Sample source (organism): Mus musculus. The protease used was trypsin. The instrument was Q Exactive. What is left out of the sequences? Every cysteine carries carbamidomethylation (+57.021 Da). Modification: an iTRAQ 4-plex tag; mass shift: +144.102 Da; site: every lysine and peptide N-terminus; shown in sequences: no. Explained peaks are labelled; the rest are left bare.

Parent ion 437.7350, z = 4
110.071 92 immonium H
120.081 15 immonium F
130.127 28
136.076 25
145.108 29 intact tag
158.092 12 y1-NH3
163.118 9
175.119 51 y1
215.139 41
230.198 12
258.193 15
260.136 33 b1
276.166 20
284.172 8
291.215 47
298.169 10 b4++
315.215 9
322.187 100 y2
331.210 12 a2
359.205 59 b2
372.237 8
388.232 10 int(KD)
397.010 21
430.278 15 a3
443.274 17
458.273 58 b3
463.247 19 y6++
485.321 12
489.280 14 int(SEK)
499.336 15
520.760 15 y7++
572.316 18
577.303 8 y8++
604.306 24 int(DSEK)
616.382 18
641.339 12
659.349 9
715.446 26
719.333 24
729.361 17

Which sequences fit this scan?
1) DVVHIDSEKDFR (very strong)

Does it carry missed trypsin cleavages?
The missed-cleavage count is 1, with no cut after K9.